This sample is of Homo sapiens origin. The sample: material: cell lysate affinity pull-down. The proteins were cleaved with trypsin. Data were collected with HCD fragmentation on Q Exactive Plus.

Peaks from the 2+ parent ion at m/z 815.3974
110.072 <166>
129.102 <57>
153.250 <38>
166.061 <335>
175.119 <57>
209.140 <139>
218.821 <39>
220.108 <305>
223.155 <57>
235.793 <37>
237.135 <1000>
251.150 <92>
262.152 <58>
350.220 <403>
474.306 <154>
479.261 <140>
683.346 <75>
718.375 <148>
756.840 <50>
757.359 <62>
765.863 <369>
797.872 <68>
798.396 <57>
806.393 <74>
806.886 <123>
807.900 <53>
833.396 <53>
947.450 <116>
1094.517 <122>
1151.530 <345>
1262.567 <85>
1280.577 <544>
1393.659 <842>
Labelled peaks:
m/z 175.119: y(1)
m/z 262.152: y(2)
m/z 474.306: y(4)
m/z 718.375: y(6)
m/z 833.396: y(7)
m/z 947.450: y(8)
m/z 1094.517: y(9)
m/z 1151.530: y(10)
m/z 1280.577: y(11)
m/z 1393.659: y(12)
m/z 765.863: y(13)^2
m/z 237.135: b(2)
m/z 350.220: b(3)
m/z 479.261: b(4)
m/z 683.346: b(6)
m/z 1262.567: y(11)-18
m/z 757.359: y(13)-17^2
m/z 209.140: a(2)
m/z 806.393: precursor-18^2
m/z 806.886: precursor-17^2
m/z 223.155: internal HL-28
m/z 251.150: internal HL
m/z 110.072: imm. H
Best match: VHLEGFNDEDVISR - almost certain, 99%
Formula: C70H108N20O25
Precursor error: +0.5 ppm
Explained intensity: 83%
Bond coverage: 11 of 13
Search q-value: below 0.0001
Order not shown by the fragments: E9-D10, V11-I12